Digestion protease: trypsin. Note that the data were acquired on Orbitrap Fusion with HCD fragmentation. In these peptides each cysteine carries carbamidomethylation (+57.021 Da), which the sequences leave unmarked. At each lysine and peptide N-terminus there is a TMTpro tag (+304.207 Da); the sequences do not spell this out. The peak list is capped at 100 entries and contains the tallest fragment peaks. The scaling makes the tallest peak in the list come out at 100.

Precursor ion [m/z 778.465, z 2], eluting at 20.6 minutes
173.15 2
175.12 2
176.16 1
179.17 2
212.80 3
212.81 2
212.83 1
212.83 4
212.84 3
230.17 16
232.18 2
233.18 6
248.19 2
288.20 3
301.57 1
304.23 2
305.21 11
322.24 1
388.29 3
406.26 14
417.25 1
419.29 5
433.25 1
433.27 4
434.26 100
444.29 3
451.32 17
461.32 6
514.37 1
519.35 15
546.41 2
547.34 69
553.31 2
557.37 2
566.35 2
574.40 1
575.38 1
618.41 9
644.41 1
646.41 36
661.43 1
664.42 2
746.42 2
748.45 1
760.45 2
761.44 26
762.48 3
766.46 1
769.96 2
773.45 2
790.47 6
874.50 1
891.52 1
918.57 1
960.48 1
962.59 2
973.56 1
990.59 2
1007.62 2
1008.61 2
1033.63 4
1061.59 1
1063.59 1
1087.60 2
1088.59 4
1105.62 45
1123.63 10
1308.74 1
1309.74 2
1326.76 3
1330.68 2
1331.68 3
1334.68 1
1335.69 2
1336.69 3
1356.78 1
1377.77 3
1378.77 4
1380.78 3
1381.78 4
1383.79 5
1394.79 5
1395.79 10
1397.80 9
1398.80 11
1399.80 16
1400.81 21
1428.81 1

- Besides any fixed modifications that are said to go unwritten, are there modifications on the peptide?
  The answer is no.

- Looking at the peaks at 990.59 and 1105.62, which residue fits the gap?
  The spacing of 115.03 matches aspartate (D), whose residue mass is 115.03.

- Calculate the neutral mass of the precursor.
  1554.915 Da. Working: subtract the proton mass 1.00728 from the m/z, then multiply by 2.

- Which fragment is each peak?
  [(305.21, "whole tag"), (451.32, "y1"), (461.32, "b1"), (546.41, "a2"), (553.31, "b7^2"), (557.37, "b2-17"), (566.35, "y2"), (574.40, "b2"), (644.41, "b3-17"), (661.43, "b3"), (748.45, "y4-18"), (762.48, "a4"), (766.46, "y4"), (769.96, "precursor-17^2"), (773.45, "b4-17"), (790.47, "b4"), (874.50, "b5-17"), (891.52, "b5"), (962.59, "a6"), (973.56, "b6-17"), (990.59, "b6"), (1087.60, "b7-18"), (1088.59, "b7-17"), (1105.62, "b7")]

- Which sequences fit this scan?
  RLSETVDK
Assignment confidence: 99%